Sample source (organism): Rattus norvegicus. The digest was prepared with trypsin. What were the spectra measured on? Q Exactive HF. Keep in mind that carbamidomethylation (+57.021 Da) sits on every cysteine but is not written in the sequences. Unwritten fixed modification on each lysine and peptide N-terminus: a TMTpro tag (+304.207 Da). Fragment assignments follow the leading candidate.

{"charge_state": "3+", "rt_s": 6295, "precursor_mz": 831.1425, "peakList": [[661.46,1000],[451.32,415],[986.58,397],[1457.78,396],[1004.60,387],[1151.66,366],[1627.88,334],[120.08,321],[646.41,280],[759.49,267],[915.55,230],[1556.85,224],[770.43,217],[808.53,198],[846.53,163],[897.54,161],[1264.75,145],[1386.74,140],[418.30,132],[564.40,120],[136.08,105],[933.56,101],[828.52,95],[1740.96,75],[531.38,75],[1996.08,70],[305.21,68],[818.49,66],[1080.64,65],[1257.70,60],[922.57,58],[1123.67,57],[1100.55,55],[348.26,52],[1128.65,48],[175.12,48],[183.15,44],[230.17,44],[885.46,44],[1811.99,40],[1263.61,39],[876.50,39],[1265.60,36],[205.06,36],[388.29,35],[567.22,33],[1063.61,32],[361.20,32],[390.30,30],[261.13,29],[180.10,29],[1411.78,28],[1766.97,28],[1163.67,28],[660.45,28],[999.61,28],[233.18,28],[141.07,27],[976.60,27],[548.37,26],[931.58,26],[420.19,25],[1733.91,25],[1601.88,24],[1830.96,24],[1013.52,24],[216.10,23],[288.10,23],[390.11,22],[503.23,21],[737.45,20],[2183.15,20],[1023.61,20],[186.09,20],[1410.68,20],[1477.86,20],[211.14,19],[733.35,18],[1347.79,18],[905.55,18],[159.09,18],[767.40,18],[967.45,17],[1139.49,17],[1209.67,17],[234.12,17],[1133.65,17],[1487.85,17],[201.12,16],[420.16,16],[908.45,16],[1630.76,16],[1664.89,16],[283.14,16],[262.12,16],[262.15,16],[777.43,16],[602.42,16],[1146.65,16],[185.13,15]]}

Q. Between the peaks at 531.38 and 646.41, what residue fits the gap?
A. Spacing 115.03 -> aspartate (D), residue mass 115.03.

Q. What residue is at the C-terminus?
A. It is lysine (K).

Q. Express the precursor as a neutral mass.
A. 2490.406 Da, i.e. (m/z − 1.00728) × 3.

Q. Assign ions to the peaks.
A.
* 661.46 = y3
* 451.32 = y1
* 986.58 = b7-H2O
* 1004.60 = b7
* 1151.66 = b8
* 1627.88 = y12-H2O
* 120.08 = imm(F)
* 646.41 = b3
* 759.49 = b4
* 915.55 = b6-H2O
* 808.53 = y4
* 846.53 = b5
* 1264.75 = b9
* 418.30 = b1
* 564.40 = y2
* 933.56 = b6
* 828.52 = b5-H2O
* 531.38 = b2
* 305.21 = cleaved tag
* 1080.64 = y7
* 922.57 = y5
* 1123.67 = a8
* 183.15 = internal PI-CO
* 205.06 = internal M(+15.99)G
* 1063.61 = y7-NH3
* 390.30 = a1
* 261.13 = internal LM(+15.99)
* 1411.78 = b10
* 1766.97 = b14-CH4SO
* 1163.67 = y8-CH4SO
* 976.60 = a7
* 420.19 = internal GTNF
* 1830.96 = b14
* 216.10 = internal TN
* 1023.61 = y6
* 211.14 = internal PI
* 1347.79 = b10-CH4SO
* 905.55 = y5-NH3
* 1209.67 = y8-H2O
* 234.12 = internal NF-CO
* 1133.65 = b8-H2O
* 201.12 = internal LS
* 420.16 = internal M(+15.99)GTN
* 262.12 = internal NF

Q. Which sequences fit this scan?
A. ILDLSSAFLM(+15.99)GTNFPIK
Probability correct: 0.99
Other candidates: none in contention

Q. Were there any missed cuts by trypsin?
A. Missed cleavages: none.